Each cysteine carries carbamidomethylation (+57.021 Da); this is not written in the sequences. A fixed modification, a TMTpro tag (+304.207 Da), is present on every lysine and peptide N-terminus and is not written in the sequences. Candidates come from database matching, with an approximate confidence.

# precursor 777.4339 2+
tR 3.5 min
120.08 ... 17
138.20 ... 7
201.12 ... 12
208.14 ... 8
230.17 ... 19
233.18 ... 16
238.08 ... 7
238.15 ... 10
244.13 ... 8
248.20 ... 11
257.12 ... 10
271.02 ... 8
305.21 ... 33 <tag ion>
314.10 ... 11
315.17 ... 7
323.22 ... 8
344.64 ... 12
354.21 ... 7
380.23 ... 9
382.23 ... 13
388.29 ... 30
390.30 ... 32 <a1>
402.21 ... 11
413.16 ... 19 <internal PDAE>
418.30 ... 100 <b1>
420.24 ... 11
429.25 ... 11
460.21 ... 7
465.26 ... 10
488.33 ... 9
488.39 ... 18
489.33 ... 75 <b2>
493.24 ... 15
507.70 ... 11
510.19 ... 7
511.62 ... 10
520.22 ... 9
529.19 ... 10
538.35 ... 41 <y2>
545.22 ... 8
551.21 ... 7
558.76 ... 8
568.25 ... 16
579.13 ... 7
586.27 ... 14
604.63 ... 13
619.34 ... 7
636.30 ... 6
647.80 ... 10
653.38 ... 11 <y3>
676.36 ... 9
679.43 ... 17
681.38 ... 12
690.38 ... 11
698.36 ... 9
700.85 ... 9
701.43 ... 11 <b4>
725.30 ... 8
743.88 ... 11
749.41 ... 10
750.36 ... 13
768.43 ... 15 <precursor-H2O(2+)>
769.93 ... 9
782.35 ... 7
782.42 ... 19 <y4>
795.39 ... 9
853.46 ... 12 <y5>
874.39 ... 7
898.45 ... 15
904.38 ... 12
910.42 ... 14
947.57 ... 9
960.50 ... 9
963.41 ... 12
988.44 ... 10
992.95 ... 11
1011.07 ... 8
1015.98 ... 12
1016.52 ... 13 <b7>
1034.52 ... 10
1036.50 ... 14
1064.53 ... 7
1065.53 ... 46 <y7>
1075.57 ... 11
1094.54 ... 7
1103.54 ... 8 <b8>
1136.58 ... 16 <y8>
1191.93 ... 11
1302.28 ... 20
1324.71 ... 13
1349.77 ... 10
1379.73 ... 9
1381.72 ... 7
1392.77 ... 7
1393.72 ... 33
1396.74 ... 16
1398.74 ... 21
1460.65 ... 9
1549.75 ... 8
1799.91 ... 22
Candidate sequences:
- LAPDAEDSK | 0.99
Mods: only the fixed ones; Molecular formula: C55[13C]14H114N12[15N]4O23; Error: -3.9 ppm; Cleavages seen: 7 of 8; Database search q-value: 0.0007; Residues whose order the peaks leave open: P3-D4

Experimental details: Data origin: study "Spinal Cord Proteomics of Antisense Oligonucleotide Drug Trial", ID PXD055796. Derived from Homo sapiens. Post-mortem spinal cord tissue from C9orf72 ALS patients treated with the antisense oligonucleotide BIIB078, untreated C9orf72 ALS cases and controls was profiled by global proteomics to assess target engagement and proteome changes. Samples were TMT-multiplexed in two batches, each fractionated offline by high-pH reversed-phase chromatography. Sample details: run type: fraction series; material: spinal cord tissue; extract: high-pH reversed-phase peptide fraction; fraction: 60. enzyme=trypsin. Instrument used: Orbitrap Astral. Fragmentation used: HCD.